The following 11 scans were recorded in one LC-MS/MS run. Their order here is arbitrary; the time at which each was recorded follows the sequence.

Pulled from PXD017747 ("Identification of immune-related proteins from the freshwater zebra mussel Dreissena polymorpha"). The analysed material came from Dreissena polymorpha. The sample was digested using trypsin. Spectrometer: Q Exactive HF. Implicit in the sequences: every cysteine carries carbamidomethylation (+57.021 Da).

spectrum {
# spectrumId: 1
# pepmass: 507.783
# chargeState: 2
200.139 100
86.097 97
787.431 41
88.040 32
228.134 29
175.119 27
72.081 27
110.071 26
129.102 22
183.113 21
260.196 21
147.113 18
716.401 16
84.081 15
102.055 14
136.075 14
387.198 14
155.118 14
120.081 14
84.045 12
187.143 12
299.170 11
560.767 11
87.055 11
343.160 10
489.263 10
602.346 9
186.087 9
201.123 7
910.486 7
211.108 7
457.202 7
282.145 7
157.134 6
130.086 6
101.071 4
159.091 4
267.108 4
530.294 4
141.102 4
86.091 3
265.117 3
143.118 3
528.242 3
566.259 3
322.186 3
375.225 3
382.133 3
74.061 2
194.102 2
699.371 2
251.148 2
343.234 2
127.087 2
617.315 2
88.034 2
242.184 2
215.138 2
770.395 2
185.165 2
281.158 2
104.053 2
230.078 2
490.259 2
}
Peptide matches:
1) NLANLNDLK: near certain, 99%
Ion assignments: 147.113 y1; 260.196 y2; 375.225 y3; 489.263 y4; 602.346 y5; 716.401 y6; 787.431 y7; 228.134 b2; 299.170 b3; 129.102 y1-18; 130.086 y1-17; 242.184 y2-18; 699.371 y6-17; 770.395 y7-17; 211.108 b2-17; 281.158 b3-18; 282.145 b3-17; 87.055 a1; 200.139 a2; 186.087 AN internal; 230.078 ND internal; 343.160 LND internal; 457.202 NLND internal; 84.081 immonium K-17; 86.097 immonium L/I; 88.040 immonium D
tR = 48.0 min

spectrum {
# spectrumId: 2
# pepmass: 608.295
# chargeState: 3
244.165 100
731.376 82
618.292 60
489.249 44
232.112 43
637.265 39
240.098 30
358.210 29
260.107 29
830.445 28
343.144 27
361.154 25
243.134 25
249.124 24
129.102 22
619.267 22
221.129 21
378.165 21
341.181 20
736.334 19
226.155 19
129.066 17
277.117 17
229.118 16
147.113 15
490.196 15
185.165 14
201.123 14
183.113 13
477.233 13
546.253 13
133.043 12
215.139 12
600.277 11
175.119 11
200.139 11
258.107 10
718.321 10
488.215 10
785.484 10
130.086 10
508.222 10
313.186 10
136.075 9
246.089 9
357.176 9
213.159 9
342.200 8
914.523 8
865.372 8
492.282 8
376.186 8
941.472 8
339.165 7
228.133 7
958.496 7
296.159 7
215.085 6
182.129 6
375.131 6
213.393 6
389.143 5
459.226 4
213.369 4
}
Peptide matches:
1) CVTFEVEQVIEMNPK: near certain, 99%
Ion assignments: 147.113 y1; 244.165 y2; 358.210 y3; 489.249 y4; 618.292 y5; 731.376 y6; 830.445 y7; 958.496 y8; 260.107 b2; 361.154 b3; 508.222 b4; 637.265 b5; 736.334 b6; 865.372 b7; 129.102 y1-18; 130.086 y1-17; 226.155 y2-18; 341.181 y3-17; 600.277 y5-18; 941.472 y8-17; 343.144 b3-18; 718.321 b6-18; 133.043 a1; 232.112 a2; 183.113 VT-18 internal; 185.165 VI-28 internal; 200.139 QV-28 internal; 201.123 VT internal; 213.159 VI internal; 215.139 IE-28 internal; 221.129 TF-28 internal; 228.133 QV internal; 229.118 EV internal; 240.098 EQ-18 internal; 243.134 IE internal; 246.089 MN internal; 249.124 TF internal; 258.107 EQ internal; 277.117 FE internal; 339.165 VEQ-18 internal; 342.200 VIE internal; 357.176 VEQ internal; 375.131 EMN internal; 376.186 FEV internal; 378.165 TFE internal; 477.233 VTFE internal; 488.215 IEMN internal
tR = 76.1 min

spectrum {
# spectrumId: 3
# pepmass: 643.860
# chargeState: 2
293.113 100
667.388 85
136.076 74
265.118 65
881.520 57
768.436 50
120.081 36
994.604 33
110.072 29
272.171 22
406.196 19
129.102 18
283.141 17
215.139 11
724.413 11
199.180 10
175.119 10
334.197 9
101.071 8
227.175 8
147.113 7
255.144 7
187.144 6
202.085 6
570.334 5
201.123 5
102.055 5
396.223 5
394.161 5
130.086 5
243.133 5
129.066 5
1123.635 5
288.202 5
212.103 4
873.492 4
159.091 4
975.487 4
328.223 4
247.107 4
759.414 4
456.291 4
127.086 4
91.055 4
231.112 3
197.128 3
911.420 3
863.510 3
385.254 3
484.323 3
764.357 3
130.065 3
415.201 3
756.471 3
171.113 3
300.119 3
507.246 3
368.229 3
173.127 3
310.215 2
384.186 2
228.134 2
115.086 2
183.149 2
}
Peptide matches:
1) YEILTPNAIPR: near certain, 99%
Ion assignments: 175.119 y1; 272.171 y2; 385.254 y3; 456.291 y4; 570.334 y5; 667.388 y6; 334.197 y6(2+); 768.436 y7; 881.520 y8; 994.604 y9; 293.113 b2; 406.196 b3; 255.144 y2-17; 368.229 y3-17; 863.510 y8-18; 265.118 a2; 187.144 LT-28 internal; 197.128 LT-18 internal; 199.180 IL-28 internal; 212.103 PN internal; 215.139 LT internal; 227.175 IL internal; 243.133 EI internal; 283.141 PNA internal; 328.223 ILT internal; 384.186 TPNA internal; 396.223 PNAI internal; 102.055 immonium E; 136.076 immonium Y
tR = 62.0 min

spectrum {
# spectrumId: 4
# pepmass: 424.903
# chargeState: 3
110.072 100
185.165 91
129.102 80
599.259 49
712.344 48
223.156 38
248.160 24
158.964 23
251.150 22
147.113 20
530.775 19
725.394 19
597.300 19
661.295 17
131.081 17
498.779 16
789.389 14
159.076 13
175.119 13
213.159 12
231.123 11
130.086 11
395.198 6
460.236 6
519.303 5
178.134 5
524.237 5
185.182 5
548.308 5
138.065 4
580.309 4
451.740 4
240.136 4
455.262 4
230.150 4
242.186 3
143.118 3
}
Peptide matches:
1) LVSAIKHM(ox)ETK: near certain, 99%
Ion assignments: 147.113 y1; 248.160 y2; 524.237 y4; 661.295 y5; 789.389 y6; 395.198 y6(2+); 451.740 y7(2+); 530.775 y9(2+); 580.309 y10(2+); 213.159 b2; 129.102 y1-18; 130.086 y1-17; 230.150 y2-18; 460.236 y4-64; 597.300 y5-64; 725.394 y6-64; 498.779 y9-64(2+); 548.308 y10-64(2+); 185.165 a2; 131.081 SA-28 internal; 159.076 SA internal; 242.186 IK internal; 110.072 immonium H
tR = 13.5 min

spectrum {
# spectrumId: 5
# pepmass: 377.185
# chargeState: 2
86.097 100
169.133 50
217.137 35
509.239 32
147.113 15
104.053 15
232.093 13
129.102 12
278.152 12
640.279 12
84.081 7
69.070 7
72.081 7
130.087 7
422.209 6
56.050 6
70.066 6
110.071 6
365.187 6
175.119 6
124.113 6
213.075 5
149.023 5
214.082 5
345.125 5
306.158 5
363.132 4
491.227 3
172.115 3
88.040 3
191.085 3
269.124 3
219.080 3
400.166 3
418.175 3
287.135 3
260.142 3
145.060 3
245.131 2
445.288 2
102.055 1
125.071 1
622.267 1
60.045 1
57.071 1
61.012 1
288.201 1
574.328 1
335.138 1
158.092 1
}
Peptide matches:
1) IMSGSMK: near certain, 99%
Ion assignments: 147.113 y1; 278.152 y2; 365.187 y3; 422.209 y4; 509.239 y5; 640.279 y6; 245.131 b2; 129.102 y1-18; 130.087 y1-17; 260.142 y2-18; 491.227 y5-18; 622.267 y6-18; 217.137 a2; 145.060 SG internal; 191.085 MS-28 internal; 214.082 SGS-18 internal; 219.080 MS internal; 232.093 SGS internal; 363.132 MSGS internal; 60.045 immonium S; 84.081 immonium K-17; 86.097 immonium L/I; 104.053 immonium M
tR = 18.8 min

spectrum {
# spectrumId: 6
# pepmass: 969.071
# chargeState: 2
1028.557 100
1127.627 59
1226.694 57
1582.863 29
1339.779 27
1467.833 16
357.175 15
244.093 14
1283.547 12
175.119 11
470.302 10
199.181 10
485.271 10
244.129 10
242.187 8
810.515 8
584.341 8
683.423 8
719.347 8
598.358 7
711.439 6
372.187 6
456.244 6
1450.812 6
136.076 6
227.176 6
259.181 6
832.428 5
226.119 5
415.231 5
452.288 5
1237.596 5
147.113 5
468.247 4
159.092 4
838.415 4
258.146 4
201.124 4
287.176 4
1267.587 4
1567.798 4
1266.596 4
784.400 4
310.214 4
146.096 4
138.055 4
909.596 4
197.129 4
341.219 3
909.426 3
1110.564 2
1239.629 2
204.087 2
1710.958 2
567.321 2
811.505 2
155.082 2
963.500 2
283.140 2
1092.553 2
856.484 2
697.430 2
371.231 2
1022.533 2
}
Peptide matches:
1) ILKDQLVVPVIYFYAR: near certain, 99%
Ion assignments: 175.119 y1; 719.347 y5; 832.428 y6; 1028.557 y8; 1127.627 y9; 1226.694 y10; 1339.779 y11; 1467.833 y12; 1582.863 y13; 1710.958 y14; 227.176 b2; 470.302 b4; 598.358 b5; 711.439 b6; 810.515 b7; 1450.812 y12-17; 452.288 b4-18; 199.181 a2; 197.129 VP internal; 242.187 LK internal; 244.093 DQ internal; 244.129 KD internal; 310.214 PVI internal; 341.219 QLV internal; 357.175 DQL internal; 372.187 KDQ internal; 456.244 DQLV internal; 485.271 LKDQ internal; 136.076 immonium Y
tR = 79.4 min

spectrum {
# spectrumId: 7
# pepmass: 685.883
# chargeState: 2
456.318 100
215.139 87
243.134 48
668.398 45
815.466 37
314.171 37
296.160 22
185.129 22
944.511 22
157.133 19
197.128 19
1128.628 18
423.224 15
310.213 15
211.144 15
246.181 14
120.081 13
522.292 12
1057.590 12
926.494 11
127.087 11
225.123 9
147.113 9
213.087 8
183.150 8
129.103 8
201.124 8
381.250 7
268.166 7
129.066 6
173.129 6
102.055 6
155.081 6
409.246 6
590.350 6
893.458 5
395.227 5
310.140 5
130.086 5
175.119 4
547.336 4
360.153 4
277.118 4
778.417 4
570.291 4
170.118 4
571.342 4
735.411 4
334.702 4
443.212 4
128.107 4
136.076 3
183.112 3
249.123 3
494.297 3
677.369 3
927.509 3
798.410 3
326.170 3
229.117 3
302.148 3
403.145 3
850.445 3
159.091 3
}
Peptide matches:
1) EIALEFPDPLVK: near certain, 99%
Ion assignments: 147.113 y1; 246.181 y2; 456.318 y4; 571.342 y5; 668.398 y6; 334.702 y6(2+); 815.466 y7; 944.511 y8; 1057.590 y9; 1128.628 y10; 243.134 b2; 314.171 b3; 129.103 y1-18; 130.086 y1-17; 926.494 y8-18; 225.123 b2-18; 296.160 b3-18; 409.246 b4-18; 102.055 a1; 215.139 a2; 677.369 prec-17(2+); 157.133 IA-28 internal; 183.150 PL-28 internal; 185.129 IA internal; 211.144 PL internal; 213.087 PD internal; 249.123 EF-28 internal; 277.118 EF internal; 310.140 PDP internal; 310.213 PLV internal; 326.170 DPL internal; 360.153 FPD internal; 423.224 PDPL internal; 522.292 PDPLV internal; 120.081 immonium F
tR = 80.0 min

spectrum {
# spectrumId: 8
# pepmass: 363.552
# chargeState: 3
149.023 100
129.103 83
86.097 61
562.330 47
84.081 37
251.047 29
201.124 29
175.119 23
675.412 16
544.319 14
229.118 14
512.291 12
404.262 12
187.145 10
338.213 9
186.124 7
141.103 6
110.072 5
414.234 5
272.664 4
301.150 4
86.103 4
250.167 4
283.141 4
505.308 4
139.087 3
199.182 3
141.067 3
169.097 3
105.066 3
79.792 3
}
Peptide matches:
1) GKDLIGTTKR: near certain, 99%
Ion assignments: 175.119 y1; 404.262 y3; 505.308 y4; 562.330 y5; 675.412 y6; 338.213 y6(2+); 186.124 b2; 301.150 b3; 414.234 b4; 544.319 y5-18; 272.664 y5-18(2+); 169.097 b2-17; 283.141 b3-18; 84.081 immonium K-17; 86.097 immonium L/I
tR = 13.6 min

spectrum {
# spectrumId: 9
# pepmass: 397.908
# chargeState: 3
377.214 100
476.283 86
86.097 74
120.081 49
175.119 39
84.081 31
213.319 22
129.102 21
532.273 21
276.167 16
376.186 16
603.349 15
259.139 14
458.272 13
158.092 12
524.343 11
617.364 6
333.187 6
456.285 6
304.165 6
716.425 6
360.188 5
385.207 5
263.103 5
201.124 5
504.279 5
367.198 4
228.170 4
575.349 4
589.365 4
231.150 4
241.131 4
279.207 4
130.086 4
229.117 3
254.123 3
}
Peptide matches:
1) VKLDFLVTTR: near certain, 98%
Ion assignments: 175.119 y1; 276.167 y2; 377.214 y3; 476.283 y4; 589.365 y5; 228.170 b2; 456.285 b4; 603.349 b5; 716.425 b6; 158.092 y1-17; 259.139 y2-17; 360.188 y3-17; 458.272 y4-18; 201.124 VT internal; 229.117 LD internal; 263.103 DF internal; 376.186 LDF internal; 504.279 KLDF internal; 84.081 immonium K-17; 86.097 immonium L/I; 120.081 immonium F
tR = 58.9 min

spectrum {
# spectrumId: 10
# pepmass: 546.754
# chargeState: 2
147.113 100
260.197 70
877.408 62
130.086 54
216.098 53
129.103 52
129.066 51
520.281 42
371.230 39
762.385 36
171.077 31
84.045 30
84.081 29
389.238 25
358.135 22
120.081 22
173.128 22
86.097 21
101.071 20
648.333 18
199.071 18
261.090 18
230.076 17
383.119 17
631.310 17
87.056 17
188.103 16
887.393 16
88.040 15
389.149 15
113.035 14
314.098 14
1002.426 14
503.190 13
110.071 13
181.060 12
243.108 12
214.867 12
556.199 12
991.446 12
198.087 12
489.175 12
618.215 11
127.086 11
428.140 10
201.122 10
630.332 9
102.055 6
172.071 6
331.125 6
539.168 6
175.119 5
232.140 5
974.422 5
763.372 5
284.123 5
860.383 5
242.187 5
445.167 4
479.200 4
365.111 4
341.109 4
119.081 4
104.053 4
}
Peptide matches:
1) TNDNQMEIK: near certain, 99%
Ion assignments: 147.113 y1; 260.197 y2; 389.238 y3; 520.281 y4; 648.333 y5; 762.385 y6; 877.408 y7; 991.446 y8; 216.098 b2; 331.125 b3; 445.167 b4; 129.103 y1-18; 130.086 y1-17; 242.187 y2-18; 371.230 y3-18; 630.332 y5-18; 631.310 y5-17; 860.383 y7-17; 974.422 y8-17; 198.087 b2-18; 199.071 b2-17; 314.098 b3-17; 428.140 b4-17; 556.199 b5-17; 188.103 a2; 230.076 ND internal; 243.108 NQ internal; 261.090 ME internal; 358.135 DNQ internal; 389.149 QME internal; 489.175 DNQM internal; 503.190 NQME internal; 84.045 immonium E-18; 84.081 immonium K-17; 86.097 immonium L/I; 87.056 immonium N; 88.040 immonium D; 101.071 immonium Q; 102.055 immonium E; 104.053 immonium M
tR = 24.2 min

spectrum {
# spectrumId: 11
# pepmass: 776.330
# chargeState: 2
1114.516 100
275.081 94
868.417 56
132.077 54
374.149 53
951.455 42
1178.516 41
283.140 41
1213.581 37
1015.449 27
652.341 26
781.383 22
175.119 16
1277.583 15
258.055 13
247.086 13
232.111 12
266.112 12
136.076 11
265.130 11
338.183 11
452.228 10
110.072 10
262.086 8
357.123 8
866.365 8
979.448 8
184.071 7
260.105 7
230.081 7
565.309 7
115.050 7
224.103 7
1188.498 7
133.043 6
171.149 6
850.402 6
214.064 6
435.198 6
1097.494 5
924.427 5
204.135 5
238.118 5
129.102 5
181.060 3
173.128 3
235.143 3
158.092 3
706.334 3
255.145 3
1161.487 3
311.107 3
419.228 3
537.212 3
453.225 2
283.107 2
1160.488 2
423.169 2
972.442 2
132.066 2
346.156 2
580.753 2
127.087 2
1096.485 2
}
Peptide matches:
1) NCVYM(ox)SESLNYR: near certain, 99%
Ion assignments: 175.119 y1; 338.183 y2; 452.228 y3; 565.309 y4; 652.341 y5; 781.383 y6; 868.417 y7; 1015.449 y8; 1178.516 y9; 1277.583 y10; 275.081 b2; 374.149 b3; 537.212 b4; 158.092 y1-17; 435.198 y3-17; 850.402 y7-18; 951.455 y8-64; 1114.516 y9-64; 1161.487 y9-17; 580.753 y9-18(2+); 1213.581 y10-64; 258.055 b2-17; 357.123 b3-17; 247.086 a2; 346.156 a3; 232.111 CV-28 internal; 260.105 CV internal; 311.107 YM(ox) internal; 423.169 CVY internal; 133.043 immonium C(cam); 136.076 immonium Y
tR = 41.9 min